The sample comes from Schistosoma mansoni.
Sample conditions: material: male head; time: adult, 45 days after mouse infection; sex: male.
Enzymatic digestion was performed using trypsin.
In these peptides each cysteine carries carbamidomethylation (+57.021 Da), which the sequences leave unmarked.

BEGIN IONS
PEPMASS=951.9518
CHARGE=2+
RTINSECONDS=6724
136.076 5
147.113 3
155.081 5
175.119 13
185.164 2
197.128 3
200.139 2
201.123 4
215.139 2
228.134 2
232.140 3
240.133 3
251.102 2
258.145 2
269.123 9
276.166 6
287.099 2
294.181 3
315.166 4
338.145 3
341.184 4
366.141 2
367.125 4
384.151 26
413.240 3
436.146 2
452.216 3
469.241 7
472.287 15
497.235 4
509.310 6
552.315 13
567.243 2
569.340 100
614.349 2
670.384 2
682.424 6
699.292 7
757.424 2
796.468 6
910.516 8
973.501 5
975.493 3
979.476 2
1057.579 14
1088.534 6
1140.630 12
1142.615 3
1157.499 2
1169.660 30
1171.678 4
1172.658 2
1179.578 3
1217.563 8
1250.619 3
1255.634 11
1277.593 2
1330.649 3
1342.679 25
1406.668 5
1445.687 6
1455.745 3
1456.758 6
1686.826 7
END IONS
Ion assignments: 155.081 b2+, 175.119 y1+, 197.128 internal PV, 200.139 internal NI-CO, 201.123 internal LS, 228.134 internal NI, 269.123 b3+, 276.166 y2+, 287.099 internal GND, 294.181 internal PPV, 366.141 b4-H2O+, 367.125 b4-NH3+, 384.151 b4+, 469.241 a5+, 472.287 y4+, 497.235 b5+, 552.315 y5-NH3+, 567.243 b6-NH3+, 569.340 y5+, 682.424 y6+, 699.292 b7+, 796.468 y7+, 910.516 y8+, 1057.579 y9+, 1255.634 y11-CH4SO+, 1342.679 y12-CH4SO+, 1406.668 y12+
Sequence: PGNDLSDM[Oxidation]FNNIPPVTR, probability 0.99
Monoisotopic mass: 1901.8942 Da
Bonds covered: 13 of 16
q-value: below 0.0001
Species: Schistosoma mansoni
Residues whose order the peaks leave open: P1-G2, S6-D7, P14-V15